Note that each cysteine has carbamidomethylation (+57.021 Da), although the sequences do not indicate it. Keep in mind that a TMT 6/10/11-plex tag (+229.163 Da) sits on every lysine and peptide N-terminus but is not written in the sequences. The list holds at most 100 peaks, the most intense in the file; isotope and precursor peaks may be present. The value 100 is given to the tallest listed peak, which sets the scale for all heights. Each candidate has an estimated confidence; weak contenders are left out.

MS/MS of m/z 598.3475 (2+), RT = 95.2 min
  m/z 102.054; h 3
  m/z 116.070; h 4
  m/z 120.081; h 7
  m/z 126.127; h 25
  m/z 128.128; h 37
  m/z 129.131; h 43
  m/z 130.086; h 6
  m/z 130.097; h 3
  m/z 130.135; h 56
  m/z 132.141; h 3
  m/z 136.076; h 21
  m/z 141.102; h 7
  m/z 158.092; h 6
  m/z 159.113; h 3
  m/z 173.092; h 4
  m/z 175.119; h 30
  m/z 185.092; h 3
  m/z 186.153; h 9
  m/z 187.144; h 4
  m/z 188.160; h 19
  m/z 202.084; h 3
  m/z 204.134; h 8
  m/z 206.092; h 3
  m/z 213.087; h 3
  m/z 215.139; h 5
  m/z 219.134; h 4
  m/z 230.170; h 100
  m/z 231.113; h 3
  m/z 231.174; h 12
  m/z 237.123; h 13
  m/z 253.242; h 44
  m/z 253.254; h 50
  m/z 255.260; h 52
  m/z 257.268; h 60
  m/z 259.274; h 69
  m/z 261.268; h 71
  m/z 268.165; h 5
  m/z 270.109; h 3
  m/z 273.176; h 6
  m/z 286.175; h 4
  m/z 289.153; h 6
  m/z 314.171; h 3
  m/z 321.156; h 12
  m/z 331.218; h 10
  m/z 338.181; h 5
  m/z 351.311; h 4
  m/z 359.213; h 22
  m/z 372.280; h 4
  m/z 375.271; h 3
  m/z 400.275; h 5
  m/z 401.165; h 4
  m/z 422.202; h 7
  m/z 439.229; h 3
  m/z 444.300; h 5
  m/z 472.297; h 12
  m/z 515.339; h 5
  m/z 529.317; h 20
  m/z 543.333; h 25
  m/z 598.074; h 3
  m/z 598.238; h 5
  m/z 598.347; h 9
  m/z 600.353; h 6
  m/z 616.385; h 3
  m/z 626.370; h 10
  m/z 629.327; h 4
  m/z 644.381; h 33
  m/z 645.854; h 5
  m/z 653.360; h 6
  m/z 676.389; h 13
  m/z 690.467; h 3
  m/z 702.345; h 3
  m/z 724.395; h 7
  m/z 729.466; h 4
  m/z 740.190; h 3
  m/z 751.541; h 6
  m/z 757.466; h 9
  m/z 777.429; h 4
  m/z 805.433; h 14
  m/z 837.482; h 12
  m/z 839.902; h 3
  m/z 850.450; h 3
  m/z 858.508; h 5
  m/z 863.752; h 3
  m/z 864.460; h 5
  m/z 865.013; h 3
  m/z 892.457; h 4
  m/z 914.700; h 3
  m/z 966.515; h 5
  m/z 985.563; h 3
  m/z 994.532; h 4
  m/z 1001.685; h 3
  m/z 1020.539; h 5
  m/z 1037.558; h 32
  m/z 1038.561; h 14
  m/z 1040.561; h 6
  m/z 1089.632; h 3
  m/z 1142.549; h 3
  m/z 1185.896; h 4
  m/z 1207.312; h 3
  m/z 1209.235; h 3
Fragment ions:
102.054  imm. E
126.127  reporter
128.128  reporter
129.131  reporter
130.135  reporter
136.076  imm. Y
158.092  y1-NH3
175.119  y1
230.170  whole tag
231.174  whole tag M+1
268.165  int IAT-H2O
286.175  int IAT
321.156  y2-NH3
331.218  a1
338.181  y2
359.213  b1
422.202  y3-NH3
439.229  y3
444.300  a2
472.297  b2
515.339  a3
543.333  b3
598.347  parent++
616.385  a4
626.370  b4-H2O
644.381  b4
653.360  y5
724.395  y6
729.466  a5
757.466  b5
837.482  y7
858.508  b6
Proposed peptide: EIATITYR
Reliability: very high
Modifications: only the fixed ones
Theoretical neutral mass: 1194.6811 Da
Mass error: -0.6 ppm
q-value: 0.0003
Neutral mass: 1194.680 Da

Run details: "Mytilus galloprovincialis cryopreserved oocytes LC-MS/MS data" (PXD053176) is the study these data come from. This one is from Mytilus galloprovincialis. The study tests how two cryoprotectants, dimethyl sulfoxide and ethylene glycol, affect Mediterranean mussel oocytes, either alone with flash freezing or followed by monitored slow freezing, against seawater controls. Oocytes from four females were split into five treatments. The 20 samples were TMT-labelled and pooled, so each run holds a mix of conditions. Digest: trypsin. The spectra were recorded on LTQ Orbitrap Elite.